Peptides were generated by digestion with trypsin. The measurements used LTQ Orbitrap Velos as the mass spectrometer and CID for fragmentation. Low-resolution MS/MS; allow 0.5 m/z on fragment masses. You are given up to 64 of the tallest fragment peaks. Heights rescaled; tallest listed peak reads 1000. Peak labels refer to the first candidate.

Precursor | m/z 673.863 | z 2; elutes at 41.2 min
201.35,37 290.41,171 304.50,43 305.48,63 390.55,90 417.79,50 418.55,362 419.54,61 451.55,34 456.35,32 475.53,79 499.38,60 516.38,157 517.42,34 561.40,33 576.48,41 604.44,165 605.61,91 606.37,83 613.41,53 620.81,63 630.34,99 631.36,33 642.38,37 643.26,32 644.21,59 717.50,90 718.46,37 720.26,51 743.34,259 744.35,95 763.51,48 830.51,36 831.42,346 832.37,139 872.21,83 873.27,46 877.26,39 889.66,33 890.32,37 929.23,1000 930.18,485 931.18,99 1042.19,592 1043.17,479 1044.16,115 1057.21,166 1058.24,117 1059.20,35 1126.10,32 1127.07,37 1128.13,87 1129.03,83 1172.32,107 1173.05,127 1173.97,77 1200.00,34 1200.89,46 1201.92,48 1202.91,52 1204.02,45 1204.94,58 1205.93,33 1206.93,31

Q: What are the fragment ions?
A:
* 929.23 = y8
* 930.18 = y8 isotope
* 418.55 = b1
* 831.42 = b5
* 743.34 = y6
* 290.41 = y2
* 604.44 = b3
* 516.38 = y4
* 832.37 = b5 isotope
* 630.34 = y5
* 744.35 = y6 isotope
* 717.50 = b4
* 390.55 = a1
* 872.21 = y7
* 475.53 = b2
* 419.54 = b1 isotope
* 499.38 = y4-NH3
* 613.41 = y5-NH3
* 873.27 = y7 isotope
* 576.48 = a3
* 718.46 = b4 isotope
* 517.42 = y4 isotope
* 631.36 = y5 isotope

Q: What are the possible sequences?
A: [iTRAQ8plex]-IGELNPEDR, confident, 99%

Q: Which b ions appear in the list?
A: b1, b2, b3, b4 and b5.

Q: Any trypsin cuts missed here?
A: The peptide contains none.

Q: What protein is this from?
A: Sulfite oxidase, mitochondrial (Suox, Q07116, Rattus norvegicus), residues 158 to 166.